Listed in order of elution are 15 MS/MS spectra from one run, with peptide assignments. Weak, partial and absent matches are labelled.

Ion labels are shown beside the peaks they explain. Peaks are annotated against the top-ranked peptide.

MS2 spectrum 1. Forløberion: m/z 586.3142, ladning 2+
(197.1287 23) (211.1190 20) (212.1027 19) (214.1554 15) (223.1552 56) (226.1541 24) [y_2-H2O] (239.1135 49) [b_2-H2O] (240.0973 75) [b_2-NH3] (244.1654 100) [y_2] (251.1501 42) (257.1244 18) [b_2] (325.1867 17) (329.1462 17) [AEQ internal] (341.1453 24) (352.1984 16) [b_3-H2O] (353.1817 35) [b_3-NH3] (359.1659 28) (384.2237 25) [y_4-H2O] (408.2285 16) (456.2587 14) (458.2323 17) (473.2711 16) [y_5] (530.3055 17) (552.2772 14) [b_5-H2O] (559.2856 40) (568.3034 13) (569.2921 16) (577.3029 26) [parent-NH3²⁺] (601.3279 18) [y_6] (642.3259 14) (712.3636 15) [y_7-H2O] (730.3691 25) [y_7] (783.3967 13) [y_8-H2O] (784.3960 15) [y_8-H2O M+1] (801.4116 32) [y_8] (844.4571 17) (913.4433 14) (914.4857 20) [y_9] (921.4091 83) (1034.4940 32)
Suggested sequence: QQLAEQAGTPK as its M+1 isotope (firm, 99%)
Intensity explained: 51% | Cleavages seen: 6 of 10 | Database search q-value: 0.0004

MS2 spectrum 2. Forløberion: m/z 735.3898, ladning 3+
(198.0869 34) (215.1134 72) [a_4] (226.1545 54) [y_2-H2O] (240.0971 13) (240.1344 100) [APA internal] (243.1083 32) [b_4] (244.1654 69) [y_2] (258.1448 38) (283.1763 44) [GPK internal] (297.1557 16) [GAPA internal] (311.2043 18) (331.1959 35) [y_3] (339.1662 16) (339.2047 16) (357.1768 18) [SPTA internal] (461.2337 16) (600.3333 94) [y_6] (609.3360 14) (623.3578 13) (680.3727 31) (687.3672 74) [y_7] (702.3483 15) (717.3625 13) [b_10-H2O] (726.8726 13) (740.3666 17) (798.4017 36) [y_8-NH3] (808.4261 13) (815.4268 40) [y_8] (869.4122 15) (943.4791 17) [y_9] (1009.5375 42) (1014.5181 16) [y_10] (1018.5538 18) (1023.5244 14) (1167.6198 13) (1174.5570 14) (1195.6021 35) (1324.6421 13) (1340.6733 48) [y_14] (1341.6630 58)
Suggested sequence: GGGAPAAVGPKPSAAAQQSPTASPK as its M+1 isotope (good, 90%)
Intensity explained: 61% | Cleavages seen: 9 of 24 | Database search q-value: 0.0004

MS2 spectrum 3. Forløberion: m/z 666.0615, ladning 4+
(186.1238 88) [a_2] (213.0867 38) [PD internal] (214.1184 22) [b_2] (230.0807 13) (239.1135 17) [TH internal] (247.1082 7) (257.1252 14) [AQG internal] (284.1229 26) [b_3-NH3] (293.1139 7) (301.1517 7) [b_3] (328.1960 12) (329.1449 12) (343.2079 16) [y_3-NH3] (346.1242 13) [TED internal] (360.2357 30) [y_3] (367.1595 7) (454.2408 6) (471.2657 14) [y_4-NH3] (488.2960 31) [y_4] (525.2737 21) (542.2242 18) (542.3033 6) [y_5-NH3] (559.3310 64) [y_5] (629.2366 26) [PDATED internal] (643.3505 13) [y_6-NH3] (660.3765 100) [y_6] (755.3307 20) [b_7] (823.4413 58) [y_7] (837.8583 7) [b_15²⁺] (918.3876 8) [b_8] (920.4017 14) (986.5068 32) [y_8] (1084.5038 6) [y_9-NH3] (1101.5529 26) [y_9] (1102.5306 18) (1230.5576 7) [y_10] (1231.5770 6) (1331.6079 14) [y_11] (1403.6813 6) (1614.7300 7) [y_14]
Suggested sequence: NVSTHTDYKPDATEDYYTAQGKR as its M+1 isotope (firm, 99%)
Intensity explained: 83% | Cleavages seen: 14 of 22 | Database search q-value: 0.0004

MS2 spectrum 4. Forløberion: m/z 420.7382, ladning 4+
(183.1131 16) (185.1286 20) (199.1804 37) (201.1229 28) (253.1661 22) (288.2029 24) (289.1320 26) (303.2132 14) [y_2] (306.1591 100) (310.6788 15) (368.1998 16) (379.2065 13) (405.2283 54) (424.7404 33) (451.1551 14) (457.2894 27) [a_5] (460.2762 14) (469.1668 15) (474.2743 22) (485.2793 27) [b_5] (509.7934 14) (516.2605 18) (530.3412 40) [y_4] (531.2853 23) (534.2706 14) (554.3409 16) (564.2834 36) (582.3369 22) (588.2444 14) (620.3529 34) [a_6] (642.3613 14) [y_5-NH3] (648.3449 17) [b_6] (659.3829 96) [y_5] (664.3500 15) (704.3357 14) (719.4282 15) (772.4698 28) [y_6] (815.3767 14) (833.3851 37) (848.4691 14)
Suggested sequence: GLRGTYTSAIEQVRK as its M+1 isotope (good, 90%)
Intensity explained: 29% | Cleavages seen: 6 of 14 | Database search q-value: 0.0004

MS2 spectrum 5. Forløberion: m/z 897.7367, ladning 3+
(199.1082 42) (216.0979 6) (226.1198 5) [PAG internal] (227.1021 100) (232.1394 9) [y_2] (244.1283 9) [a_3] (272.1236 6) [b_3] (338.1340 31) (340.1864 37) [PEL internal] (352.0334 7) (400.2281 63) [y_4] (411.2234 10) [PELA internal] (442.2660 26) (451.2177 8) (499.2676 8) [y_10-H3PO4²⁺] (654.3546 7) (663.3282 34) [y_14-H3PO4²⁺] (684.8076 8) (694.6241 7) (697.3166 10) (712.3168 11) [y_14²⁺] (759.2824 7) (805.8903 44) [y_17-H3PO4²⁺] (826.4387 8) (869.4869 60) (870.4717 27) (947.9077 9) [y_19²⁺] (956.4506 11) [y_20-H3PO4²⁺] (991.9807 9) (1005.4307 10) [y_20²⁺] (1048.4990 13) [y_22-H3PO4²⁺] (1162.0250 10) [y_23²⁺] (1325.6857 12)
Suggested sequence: AAEPELADADGVEPSSGPTSSRS[Phospho]PAGR (tentative, 55%) / AAEPELADADGVEPSSGPTSS[Phospho]RSPAGR (speculative, 10%) / AAEPELADADGVEPSSGPTS[Phospho]SRSPAGR (speculative, 5%) / AAEPELADADGVEPS[Phospho]SGPTSSRSPAGR (speculative, 5%)

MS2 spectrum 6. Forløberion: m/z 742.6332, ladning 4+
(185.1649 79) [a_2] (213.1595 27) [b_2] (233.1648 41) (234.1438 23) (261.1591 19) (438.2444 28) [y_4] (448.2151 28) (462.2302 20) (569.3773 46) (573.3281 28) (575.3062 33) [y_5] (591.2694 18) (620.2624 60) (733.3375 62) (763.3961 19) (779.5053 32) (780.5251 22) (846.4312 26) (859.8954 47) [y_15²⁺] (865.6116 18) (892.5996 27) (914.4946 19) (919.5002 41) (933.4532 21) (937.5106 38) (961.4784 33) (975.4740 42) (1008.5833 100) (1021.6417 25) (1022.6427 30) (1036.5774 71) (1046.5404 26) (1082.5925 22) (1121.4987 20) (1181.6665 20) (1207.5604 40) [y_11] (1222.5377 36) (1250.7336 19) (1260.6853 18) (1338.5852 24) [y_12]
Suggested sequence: IVPSRPVLEGTVPPWMGSYSTHHGPHK as its M+1 isotope (tentative, 60%)

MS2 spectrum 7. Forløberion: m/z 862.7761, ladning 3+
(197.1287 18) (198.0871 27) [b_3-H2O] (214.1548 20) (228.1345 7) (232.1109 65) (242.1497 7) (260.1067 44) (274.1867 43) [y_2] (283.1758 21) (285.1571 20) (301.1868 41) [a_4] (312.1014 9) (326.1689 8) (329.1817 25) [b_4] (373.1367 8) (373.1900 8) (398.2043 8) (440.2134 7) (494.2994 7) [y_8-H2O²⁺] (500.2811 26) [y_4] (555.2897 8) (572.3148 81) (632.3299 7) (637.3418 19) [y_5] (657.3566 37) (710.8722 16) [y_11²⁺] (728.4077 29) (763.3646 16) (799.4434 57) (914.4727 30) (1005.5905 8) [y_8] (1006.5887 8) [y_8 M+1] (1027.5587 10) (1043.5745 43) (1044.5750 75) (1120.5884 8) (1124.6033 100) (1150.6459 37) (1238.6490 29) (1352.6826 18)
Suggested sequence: GTGIISYGTLSDHYDVLRHPEVR as its M+1 isotope (good, 90%)
Intensity explained: 21% | Cleavages seen: 6 of 22 | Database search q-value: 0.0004

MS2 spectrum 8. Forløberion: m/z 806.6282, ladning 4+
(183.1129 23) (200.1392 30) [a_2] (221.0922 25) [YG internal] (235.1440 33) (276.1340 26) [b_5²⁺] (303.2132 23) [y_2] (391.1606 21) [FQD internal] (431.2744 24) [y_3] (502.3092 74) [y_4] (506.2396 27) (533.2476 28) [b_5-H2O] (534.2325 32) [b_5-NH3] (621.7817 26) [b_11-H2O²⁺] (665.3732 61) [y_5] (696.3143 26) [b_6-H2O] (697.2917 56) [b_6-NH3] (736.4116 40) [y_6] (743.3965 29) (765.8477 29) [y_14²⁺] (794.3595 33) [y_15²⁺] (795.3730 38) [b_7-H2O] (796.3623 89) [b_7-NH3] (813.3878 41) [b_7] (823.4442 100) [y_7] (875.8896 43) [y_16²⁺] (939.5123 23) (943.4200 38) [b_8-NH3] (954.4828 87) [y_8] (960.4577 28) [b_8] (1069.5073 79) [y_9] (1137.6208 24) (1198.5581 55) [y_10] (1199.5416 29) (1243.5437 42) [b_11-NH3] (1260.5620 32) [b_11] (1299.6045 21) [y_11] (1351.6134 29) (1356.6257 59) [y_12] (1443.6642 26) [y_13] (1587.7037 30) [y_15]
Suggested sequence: QVEGHYVFQDGLVYGSSGTEDMSAYAQRK as its M+1 isotope (firm, 99%)
Intensity explained: 86% | Cleavages seen: 19 of 28 | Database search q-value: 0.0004

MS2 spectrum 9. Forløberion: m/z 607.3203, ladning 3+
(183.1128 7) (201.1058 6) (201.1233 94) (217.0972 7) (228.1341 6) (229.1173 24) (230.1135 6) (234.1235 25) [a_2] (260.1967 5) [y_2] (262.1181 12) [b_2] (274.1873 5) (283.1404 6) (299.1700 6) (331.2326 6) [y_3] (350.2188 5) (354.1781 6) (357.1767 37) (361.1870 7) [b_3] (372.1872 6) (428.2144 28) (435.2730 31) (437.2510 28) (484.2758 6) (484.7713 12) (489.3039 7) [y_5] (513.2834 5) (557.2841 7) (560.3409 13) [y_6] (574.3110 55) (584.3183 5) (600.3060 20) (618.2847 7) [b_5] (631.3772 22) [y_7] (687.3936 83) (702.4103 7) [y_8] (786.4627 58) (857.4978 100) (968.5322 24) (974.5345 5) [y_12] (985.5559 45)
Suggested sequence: NFVQEVQGGSAAAASAALK as its M+1 isotope (good, 90%)
Intensity explained: 14% | Cleavages seen: 10 of 18 | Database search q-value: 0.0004

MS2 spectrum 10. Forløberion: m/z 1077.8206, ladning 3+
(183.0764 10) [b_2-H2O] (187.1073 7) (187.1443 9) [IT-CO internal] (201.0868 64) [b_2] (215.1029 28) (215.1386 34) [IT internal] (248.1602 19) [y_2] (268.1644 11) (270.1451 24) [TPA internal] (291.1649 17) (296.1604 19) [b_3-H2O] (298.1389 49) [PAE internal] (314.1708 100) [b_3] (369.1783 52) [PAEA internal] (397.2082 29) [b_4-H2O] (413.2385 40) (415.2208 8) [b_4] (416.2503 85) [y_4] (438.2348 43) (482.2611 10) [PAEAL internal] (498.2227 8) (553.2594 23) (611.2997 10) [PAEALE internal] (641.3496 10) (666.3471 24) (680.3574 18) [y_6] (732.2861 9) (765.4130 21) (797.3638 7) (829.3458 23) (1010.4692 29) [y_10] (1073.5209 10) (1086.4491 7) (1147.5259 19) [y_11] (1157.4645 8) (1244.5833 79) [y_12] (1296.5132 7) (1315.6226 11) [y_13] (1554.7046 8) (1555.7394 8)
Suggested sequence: EAITPAEALEADDEDASWAPHGGTDTYPATK as its M+2 isotope (good, 90%)
Intensity explained: 68% | Cleavages seen: 10 of 30 | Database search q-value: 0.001

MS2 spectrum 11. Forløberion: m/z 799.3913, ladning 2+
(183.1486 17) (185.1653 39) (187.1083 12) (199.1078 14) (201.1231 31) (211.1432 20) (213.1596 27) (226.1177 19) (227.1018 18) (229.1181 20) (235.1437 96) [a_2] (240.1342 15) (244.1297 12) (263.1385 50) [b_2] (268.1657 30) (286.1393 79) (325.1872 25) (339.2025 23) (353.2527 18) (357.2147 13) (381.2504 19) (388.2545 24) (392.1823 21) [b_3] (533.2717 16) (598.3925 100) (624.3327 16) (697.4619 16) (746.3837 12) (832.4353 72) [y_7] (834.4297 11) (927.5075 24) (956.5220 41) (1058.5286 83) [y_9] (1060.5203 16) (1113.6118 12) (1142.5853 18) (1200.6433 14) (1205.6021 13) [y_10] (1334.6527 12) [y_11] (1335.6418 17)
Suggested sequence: YVEFPEPLMSTQR as its M+1 isotope (fair, 80%)

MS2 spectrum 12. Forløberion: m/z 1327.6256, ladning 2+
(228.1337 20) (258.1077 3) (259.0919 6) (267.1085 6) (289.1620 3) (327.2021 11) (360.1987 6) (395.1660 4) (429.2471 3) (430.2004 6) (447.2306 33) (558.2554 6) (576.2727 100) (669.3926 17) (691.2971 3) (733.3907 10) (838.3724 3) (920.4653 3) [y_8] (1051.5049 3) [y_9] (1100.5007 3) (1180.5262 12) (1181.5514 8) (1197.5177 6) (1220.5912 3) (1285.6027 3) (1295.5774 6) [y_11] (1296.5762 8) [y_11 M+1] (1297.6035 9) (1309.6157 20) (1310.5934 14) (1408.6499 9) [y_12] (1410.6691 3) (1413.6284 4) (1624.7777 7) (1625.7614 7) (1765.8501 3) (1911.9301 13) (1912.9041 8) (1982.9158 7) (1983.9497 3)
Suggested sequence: GLEEELAGTESKLDEMNSATMQLR as its M+2 isotope (tentative, 50%) / GLEEELAGTESKLDEMN[Deamidated]SATMQLR as its M+1 isotope (speculative, 5%)

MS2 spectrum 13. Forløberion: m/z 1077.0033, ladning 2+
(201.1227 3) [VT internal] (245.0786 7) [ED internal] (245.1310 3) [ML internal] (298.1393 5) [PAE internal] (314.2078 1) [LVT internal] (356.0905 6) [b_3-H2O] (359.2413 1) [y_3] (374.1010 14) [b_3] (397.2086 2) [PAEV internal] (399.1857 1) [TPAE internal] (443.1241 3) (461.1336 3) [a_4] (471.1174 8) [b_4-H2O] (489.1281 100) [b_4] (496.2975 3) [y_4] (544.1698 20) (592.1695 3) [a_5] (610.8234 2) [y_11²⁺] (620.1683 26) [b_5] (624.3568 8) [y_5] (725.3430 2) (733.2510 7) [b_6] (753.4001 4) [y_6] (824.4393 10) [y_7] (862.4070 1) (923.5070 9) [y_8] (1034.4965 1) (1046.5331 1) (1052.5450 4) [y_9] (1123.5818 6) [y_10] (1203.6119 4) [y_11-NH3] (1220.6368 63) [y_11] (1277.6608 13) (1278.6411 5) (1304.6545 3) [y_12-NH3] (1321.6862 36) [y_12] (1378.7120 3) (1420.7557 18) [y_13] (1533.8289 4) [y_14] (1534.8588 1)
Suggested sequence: C[Pyro-carbamidomethyl]TEDMLVTPAEVAEQHALR (fair, 70%)

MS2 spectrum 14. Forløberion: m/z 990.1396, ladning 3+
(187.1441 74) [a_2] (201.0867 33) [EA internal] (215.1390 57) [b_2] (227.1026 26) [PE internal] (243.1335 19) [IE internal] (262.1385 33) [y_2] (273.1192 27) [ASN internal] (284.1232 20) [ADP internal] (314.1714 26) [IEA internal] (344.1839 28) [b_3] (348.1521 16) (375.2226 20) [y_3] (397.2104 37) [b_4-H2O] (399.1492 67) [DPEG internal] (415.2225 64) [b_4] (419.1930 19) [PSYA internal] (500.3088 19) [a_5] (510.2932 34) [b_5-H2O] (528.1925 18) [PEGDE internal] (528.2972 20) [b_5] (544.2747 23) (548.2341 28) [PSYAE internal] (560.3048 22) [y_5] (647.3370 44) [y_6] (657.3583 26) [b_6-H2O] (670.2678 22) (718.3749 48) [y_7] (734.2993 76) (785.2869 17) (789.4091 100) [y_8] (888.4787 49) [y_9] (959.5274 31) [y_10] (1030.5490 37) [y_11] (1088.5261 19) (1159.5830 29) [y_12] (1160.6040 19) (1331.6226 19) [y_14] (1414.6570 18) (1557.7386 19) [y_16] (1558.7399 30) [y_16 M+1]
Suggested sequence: TIEALFPSYAEADPEGDEAAVAASNALDK as its M+3 isotope (firm, 99%)
Intensity explained: 84% | Cleavages seen: 16 of 28 | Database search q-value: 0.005

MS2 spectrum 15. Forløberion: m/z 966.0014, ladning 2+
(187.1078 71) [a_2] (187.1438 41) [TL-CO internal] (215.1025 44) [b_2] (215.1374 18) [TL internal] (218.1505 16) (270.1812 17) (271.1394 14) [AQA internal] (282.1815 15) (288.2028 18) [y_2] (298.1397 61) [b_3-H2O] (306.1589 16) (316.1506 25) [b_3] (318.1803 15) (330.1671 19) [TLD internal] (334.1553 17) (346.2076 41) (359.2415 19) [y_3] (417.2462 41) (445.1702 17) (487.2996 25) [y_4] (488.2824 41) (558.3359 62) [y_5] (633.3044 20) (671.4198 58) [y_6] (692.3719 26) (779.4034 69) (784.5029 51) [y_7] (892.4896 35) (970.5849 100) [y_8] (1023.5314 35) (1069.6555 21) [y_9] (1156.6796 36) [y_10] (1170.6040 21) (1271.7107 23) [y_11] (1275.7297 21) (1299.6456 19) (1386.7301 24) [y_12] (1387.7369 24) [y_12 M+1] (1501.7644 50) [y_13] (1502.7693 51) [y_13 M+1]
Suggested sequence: DVTLDDDSVWLLAQALR as its M+1 isotope (firm, 99%)
Intensity explained: 64% | Cleavages seen: 14 of 16 | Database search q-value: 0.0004

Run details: The sample under study is from Leishmania mexicana MHOM/GT/2001/U1103. Recorded for this sample: strain: MHOM/GT/2001/U1103 Cas9 T7; material: flagellar skeletons (axonemes) of promastigotes; genotype: parental (Cas9 T7); extract: detergent- and salt-insoluble flagellar skeleton fraction. The digest was prepared with trypsin. Instrument: Q Exactive, HCD.